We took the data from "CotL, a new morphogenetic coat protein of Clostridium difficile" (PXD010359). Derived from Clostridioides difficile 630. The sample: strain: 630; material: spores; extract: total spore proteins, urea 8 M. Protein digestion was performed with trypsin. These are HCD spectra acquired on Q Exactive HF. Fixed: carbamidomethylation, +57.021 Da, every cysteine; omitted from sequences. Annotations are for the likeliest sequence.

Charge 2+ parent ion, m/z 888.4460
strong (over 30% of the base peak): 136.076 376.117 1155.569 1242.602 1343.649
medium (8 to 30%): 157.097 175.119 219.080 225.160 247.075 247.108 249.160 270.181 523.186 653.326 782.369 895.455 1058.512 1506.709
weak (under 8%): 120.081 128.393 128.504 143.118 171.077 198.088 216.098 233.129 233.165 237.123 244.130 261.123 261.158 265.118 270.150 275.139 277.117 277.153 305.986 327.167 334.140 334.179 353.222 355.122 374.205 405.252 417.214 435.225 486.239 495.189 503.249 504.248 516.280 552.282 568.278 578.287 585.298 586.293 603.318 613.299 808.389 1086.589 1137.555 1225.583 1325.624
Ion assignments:
175.119	y1 +R
552.282	y4 +FTE
653.326	y5 +T
782.369	y6 +E
895.455	y7 +L
1058.512	y8 +Y
1155.569	y9 +P
578.287	y9++
1242.602	y10 +S
1343.649	y11 +T
1506.709	y12 +Y
157.097	b2 +VG
270.181	b3 +L
1137.555	y9-H2O
1225.583	y10-NH3
516.280	b5-H2O
603.318	b6-H2O
233.129	int PY-CO
237.123	int YT-CO
247.108	int YT-H2O
249.160	int LY-CO
261.123	int PY
265.118	int YT
277.153	int LY
334.179	int GLY
374.205	int PYL
435.225	int GLYT
503.249	int PYLE
120.081	immonium F
136.076	immonium Y
Sequence: VGLYTSPYLETFTER
Posterior probability: 99%
Molecular formula: C82H122N18O26; Monoisotopic mass: 1774.8778 Da; Error: -0.2 ppm; Matched intensity: 69%; Protein match: Dihydrofolate synthase/folylpolyglutamate synthase (folC, Q17ZZ4); Position in protein: 68-82; Observed mass: 1774.877 Da; Order not shown by the fragments: V1-G2, F12-E14